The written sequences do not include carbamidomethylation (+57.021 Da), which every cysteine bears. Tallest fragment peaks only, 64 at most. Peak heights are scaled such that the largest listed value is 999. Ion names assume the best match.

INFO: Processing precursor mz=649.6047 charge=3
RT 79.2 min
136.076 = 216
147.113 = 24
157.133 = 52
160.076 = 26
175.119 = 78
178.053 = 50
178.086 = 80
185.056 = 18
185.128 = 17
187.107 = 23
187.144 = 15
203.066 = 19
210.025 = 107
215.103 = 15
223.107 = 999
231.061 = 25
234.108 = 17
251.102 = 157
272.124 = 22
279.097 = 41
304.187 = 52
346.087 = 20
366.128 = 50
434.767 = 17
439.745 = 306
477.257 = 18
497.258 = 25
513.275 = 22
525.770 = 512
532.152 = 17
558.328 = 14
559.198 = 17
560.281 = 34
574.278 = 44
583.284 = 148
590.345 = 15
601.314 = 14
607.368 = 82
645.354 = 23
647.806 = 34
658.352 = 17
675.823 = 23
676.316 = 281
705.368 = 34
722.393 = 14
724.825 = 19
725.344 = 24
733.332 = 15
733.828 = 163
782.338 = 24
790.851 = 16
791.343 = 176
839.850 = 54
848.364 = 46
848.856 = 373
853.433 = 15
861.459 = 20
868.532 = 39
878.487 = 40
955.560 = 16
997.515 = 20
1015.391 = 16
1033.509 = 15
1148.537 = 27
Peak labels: 175.119 [y1 +R], 607.368 [y4 +LYR], 304.187 [y4^2+], 722.393 [y5 +D], 878.487 [y7 +GV], 439.745 [y7^2+], 497.258 [y8^2+ +D], 525.770 [y9^2+ +G], 583.284 [y10^2+ +N(deam)], 647.806 [y11^2+ +E], 676.316 [y12^2+ +G], 733.828 [y13^2+ +D], 791.343 [y14^2+ +D], 848.856 [y15^2+ +D], 251.102 [b2 +SY], 366.128 [b3 +D], 477.257 [y3-NH3], 590.345 [y4-NH3], 705.368 [y5-NH3], 861.459 [y7-NH3], 1033.509 [y9-NH3], 1148.537 [y10-NH3], 574.278 [y10-H2O^2+], 724.825 [y13-H2O^2+], 782.338 [y14-H2O^2+], 839.850 [y15-H2O^2+], 223.107 [a2], 187.107 [int VD-CO], 203.066 [int DD-CO], 215.103 [int VD], 231.061 [int DD], 272.124 [int DGV], 279.097 [int YD], 346.087 [int DDD], 136.076 [immonium Y]
Ranking:
#1 SYDDDGEN(deam)GDGVDLYRR (almost certain, 99%)
PTMs: deamidation on N8
Chemical formula: C79H115N23O35
Precursor error: -0.2 ppm
Share of listed intensity explained: 84%
Protein match: 23.6 kDa heat shock protein, mitochondrial (HSP23.6, Q96331)
Protein's organism: Arabidopsis thaliana
Precursor neutral mass: 1945.792 Da
Residues the ladder does not order: S1-Y2, G11-V12, L14-R16

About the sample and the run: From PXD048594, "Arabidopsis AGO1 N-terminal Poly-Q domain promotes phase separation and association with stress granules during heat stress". Organism(s): Arabidopsis thaliana. Recorded for this sample: material: seedlings, GFP immunoprecipitate. The peptides result from digestion with trypsin. Instrument for these spectra: Q Exactive Plus.